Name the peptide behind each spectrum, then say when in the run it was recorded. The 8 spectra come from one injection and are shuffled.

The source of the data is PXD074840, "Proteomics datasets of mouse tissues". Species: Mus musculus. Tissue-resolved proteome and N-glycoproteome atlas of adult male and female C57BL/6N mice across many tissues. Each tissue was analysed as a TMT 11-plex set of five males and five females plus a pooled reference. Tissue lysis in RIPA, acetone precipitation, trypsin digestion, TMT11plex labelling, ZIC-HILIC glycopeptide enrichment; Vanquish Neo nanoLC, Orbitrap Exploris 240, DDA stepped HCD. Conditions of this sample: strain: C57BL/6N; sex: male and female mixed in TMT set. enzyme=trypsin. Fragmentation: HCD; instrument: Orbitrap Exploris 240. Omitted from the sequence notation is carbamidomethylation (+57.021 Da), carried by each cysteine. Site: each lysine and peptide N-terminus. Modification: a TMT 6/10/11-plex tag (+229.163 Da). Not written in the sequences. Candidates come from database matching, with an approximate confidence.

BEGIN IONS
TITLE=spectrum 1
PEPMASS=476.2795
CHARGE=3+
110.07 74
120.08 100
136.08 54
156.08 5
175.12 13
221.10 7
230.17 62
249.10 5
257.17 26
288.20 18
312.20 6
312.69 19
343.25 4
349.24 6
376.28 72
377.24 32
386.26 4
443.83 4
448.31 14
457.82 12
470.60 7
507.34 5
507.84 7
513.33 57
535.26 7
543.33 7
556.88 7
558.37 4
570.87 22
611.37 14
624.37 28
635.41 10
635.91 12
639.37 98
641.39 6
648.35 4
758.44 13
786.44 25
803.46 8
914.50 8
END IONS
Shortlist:
1) FVYFQHK	confident, 99%
Matched peaks: 110.07 H immonium, 120.08 F immonium, 136.08 Y immonium, 230.17 cleaved tag, 257.17 y2++, 312.69 y3-NH3++, 349.24 a1, 376.28 y1, 377.24 b1, 448.31 a2, 470.60 p-NH3+++, 513.33 y2, 611.37 a3, 624.37 y3-NH3, 639.37 b3, 641.39 y3, 758.44 a4, 786.44 b4, 914.50 b5
Eluted at 46.8 min

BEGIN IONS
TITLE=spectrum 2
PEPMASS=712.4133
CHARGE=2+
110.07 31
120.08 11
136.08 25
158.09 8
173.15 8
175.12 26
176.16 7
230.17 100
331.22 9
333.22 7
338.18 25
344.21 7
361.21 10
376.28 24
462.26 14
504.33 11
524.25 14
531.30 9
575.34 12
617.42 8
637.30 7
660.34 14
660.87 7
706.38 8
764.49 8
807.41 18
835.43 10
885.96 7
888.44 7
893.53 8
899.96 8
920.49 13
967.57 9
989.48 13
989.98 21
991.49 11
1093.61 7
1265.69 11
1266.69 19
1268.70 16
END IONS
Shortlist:
1) TAEEFLQK	confident, 99%
Matched peaks: 120.08 F immonium, 230.17 cleaved tag, 331.22 b1, 376.28 y1, 504.33 y2, 531.30 b3, 617.42 y3, 660.34 b4, 764.49 y4, 807.41 b5, 893.53 y5, 920.49 b6, 1093.61 y7
Eluted at 46.4 min

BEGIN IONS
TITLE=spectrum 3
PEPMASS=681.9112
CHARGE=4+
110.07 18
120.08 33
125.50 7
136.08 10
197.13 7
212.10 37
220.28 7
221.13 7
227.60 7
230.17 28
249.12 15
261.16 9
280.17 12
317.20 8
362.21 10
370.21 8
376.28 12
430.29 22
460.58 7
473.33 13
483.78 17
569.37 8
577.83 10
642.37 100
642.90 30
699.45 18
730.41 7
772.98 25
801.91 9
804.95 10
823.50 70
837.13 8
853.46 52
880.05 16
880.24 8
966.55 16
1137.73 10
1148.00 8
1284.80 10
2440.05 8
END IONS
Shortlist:
1) SLPDPNLITFLFLLEHLKR	confident, 99%
Matched peaks: 110.07 H immonium, 120.08 F immonium, 212.10 int. PN, 221.13 int. TF-CO, 230.17 cleaved tag, 249.12 int. TF, 261.16 int. FL, 317.20 b1, 362.21 int. ITF, 430.29 b2, 569.37 y7++, 642.37 b4, 642.90 y8++, 699.45 y9++, 772.98 y10++, 823.50 y11++, 853.46 b6, 880.05 y12++, 966.55 b7, 1137.73 y7, 1284.80 y8
Eluted at 93.0 min

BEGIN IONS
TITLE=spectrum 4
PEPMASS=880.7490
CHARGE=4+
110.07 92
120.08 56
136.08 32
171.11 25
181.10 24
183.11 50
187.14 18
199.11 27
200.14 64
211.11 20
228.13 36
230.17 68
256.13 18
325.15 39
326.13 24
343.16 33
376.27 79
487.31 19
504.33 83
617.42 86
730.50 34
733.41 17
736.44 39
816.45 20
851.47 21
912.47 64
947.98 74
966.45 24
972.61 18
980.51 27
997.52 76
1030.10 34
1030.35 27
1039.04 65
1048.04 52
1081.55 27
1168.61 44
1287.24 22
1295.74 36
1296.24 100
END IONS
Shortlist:
1) YIYFYEKENDAVTIQVLNQLIQK	confident, 99%
Matched peaks: 120.08 F immonium, 136.08 Y immonium, 171.11 int. AV, 200.14 int. QV-CO, 228.13 int. QV, 230.17 cleaved tag, 376.27 y1, 487.31 y2-NH3, 504.33 y2, 617.42 y3, 730.50 y4, 733.41 b7++, 816.45 b4, 912.47 b10++, 947.98 b11++, 972.61 y6, 997.52 b12++, 1039.04 b13-H2O++, 1048.04 b13++, 1168.61 b15++
Eluted at 84.2 min

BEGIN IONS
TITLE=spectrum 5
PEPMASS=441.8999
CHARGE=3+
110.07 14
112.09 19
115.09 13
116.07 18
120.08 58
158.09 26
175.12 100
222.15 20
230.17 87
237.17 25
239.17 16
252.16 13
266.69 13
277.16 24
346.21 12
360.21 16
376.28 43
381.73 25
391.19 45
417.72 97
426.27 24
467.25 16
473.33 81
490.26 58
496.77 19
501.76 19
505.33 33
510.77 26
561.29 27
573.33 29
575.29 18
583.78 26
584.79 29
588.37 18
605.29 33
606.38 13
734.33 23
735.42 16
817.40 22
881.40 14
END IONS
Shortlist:
1) GRFEDVSER	confident, 99%
Matched peaks: 112.09 R-NH3 immonium, 120.08 F immonium, 158.09 y1-NH3, 175.12 y1, 222.15 b2++, 230.17 cleaved tag, 360.21 b4++, 391.19 y3, 417.72 b5++, 426.27 b2-NH3, 467.25 b6++, 490.26 y4, 501.76 b7-H2O++, 510.77 b7++, 573.33 b3-NH3, 575.29 b8++, 605.29 y5, 734.33 y6, 817.40 b5-NH3, 881.40 y7
Eluted at 23.8 min

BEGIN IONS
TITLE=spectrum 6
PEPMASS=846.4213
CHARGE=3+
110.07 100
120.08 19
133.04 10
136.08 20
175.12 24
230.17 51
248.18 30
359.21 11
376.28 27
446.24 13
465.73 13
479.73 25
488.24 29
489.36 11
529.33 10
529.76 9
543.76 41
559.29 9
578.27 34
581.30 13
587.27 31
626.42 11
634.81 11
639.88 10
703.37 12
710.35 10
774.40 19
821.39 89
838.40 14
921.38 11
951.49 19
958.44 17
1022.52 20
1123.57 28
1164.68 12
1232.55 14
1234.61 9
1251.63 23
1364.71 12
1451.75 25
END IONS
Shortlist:
1) ESPYDHQSLQTALQEAFTSR	confident, 99%
Matched peaks: 110.07 H immonium, 120.08 F immonium, 136.08 Y immonium, 175.12 y1, 230.17 cleaved tag, 359.21 b1, 446.24 b2, 479.73 b6++, 543.76 b7++, 578.27 b8-H2O++, 581.30 y5, 587.27 b8++, 634.81 b9-H2O++, 710.35 y6, 821.39 b5, 838.40 y7, 951.49 y8, 958.44 b6, 1022.52 y9, 1123.57 y10, 1234.61 y11-NH3, 1251.63 y11, 1364.71 y12, 1451.75 y13
Eluted at 59.7 min

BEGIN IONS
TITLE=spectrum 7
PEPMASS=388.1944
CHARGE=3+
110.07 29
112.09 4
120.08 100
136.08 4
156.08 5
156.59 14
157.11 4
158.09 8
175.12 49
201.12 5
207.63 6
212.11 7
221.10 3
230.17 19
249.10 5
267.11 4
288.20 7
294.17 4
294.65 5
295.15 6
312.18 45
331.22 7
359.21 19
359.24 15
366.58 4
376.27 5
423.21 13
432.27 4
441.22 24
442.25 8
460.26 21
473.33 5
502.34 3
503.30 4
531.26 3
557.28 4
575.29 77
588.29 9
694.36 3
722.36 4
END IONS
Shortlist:
1) ETDFEHR	confident, 99%
Matched peaks: 110.07 H immonium, 112.09 R-NH3 immonium, 120.08 F immonium, 156.59 y2++, 157.11 y1-H2O, 158.09 y1-NH3, 175.12 y1, 212.11 y3-H2O++, 230.17 cleaved tag, 249.10 int. EH-H2O, 267.11 int. EH, 294.17 y2-H2O, 294.65 y4++, 295.15 y2-NH3, 312.18 y2, 331.22 a1, 359.21 b1, 423.21 y3-H2O, 432.27 a2, 441.22 y3, 442.25 b2-H2O, 460.26 b2, 557.28 b3-H2O, 575.29 b3, 588.29 y4, 694.36 a4, 722.36 b4
Eluted at 20.4 min

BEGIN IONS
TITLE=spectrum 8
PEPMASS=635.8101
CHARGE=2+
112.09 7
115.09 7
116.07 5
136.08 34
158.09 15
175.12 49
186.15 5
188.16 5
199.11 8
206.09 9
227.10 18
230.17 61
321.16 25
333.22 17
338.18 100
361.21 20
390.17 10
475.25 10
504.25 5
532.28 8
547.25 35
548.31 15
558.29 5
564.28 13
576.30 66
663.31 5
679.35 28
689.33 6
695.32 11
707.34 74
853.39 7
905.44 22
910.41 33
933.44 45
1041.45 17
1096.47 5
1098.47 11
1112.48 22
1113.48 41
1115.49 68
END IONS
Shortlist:
1) MGGTMPEYR	confident, 99%
Matched peaks: 112.09 R-NH3 immonium, 136.08 Y immonium, 158.09 y1-NH3, 175.12 y1, 199.11 int. PE-CO, 227.10 int. PE, 230.17 cleaved tag, 321.16 y2-NH3, 333.22 a1, 338.18 y2, 361.21 b1, 390.17 int. PEY, 475.25 b3, 547.25 y4-NH3, 548.31 a4, 558.29 b4-H2O, 564.28 y4, 576.30 b4, 679.35 a5, 689.33 b5-H2O, 695.32 y5, 707.34 b5, 853.39 y7, 905.44 a7, 910.41 y8, 933.44 b7
Eluted at 34.9 min